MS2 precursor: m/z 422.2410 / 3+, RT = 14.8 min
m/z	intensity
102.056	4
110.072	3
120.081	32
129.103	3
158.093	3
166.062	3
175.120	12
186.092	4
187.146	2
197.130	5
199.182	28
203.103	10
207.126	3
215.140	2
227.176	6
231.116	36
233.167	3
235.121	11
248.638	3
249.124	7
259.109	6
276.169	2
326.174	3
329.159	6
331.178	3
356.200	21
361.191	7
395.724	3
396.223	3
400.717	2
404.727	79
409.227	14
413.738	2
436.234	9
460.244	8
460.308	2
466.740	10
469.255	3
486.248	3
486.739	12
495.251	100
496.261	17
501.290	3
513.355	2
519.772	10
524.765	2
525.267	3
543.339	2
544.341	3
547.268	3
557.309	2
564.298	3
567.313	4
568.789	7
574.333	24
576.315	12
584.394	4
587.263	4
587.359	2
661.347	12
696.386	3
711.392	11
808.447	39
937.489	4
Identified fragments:
175.120,y1
276.169,y2
574.333,y5
711.392,y6
356.200,y6(2+)
808.447,y7
404.727,y7(2+)
937.489,y8
519.772,y9(2+)
576.315,y10(2+)
227.176,b2
158.093,y1-NH3
557.309,y5-NH3
395.724,y7-H2O(2+)
460.244,y8-H2O(2+)
567.313,y10-H2O(2+)
199.182,a2
187.146,int. LT-CO
197.130,int. LT-H2O
207.126,int. PH-CO
215.140,int. LT
235.121,int. PH
436.234,int. HNAL
102.056,immonium E
110.072,immonium H
Leading candidate: ILTEPHNALTR (0.99)
Modifications: none | Share of listed intensity explained: 47% | Cleavages seen: 8 of 10 | Protein's organism: Nitratidesulfovibrio vulgaris | Measured neutral mass: 1263.701 Da

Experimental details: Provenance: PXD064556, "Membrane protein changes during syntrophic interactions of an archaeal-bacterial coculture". Organisms in this study: Nitratidesulfovibrio vulgaris str. Hildenborough and Methanococcus maripaludis S2. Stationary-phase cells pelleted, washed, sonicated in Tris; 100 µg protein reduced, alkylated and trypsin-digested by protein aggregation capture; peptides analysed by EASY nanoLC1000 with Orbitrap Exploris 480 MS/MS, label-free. The peptides result from digestion with trypsin. The instrument was Orbitrap Exploris 480, and the fragmentation method was HCD.